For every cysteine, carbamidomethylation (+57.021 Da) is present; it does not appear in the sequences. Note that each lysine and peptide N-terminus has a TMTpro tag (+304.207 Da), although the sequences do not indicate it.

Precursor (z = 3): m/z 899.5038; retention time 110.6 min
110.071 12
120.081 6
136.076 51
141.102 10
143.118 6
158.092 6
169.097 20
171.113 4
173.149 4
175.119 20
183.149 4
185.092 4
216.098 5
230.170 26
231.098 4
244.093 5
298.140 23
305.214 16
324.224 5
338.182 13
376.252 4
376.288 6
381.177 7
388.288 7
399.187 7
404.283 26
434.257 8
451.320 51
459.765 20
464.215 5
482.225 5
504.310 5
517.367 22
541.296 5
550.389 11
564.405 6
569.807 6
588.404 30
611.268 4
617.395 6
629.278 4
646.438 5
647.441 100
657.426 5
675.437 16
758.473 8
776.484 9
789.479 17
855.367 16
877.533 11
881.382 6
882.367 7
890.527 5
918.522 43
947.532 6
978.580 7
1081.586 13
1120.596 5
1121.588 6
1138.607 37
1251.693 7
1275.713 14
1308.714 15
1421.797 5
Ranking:
1. VLASNEYGIGLPAETTEPVK [very strong]
Molecular formula: C109[13C]14H200N24[15N]4O38
Mass error: -1.2 ppm
Bonds covered: 17 of 19
Protein: Titin (TTN, Q8WZ42)
Observed mass: 2695.490 Da
Stretches of unproven order: P12-E14
Peak assignments:
mz,ion
136.076,imm(Y)
141.102,int(PA-CO)
143.118,int(GI-CO)
169.097,int(PA)
171.113,int(GI)
216.098,int(NE-CO)
231.098,int(ET)
244.093,int(NE)
298.140,int(PAE)
305.214,tag ion
324.224,y3++
376.288,a1
399.187,int(PAET)
404.283,b1
451.320,y1
517.367,b2
550.389,y2
588.404,b3
629.278,int(PAETTE)
647.441,y3
657.426,b4-H2O
675.437,b4
758.473,y4-H2O
776.484,y4
789.479,b5
877.533,y5
890.527,a6
918.522,b6
978.580,y6
1081.586,b7
1120.596,b8-H2O
1121.588,b8-NH3
1138.607,b8
1251.693,b9
1275.713,y9
1308.714,b10
1421.797,b11

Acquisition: The sample under study is from Homo sapiens. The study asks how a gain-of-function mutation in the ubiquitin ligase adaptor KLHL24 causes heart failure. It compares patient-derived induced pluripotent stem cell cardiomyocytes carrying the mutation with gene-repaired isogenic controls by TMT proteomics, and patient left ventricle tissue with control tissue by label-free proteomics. For digestion, trypsin was used. Instrument: Orbitrap Exploris 480 (fragmentation by HCD).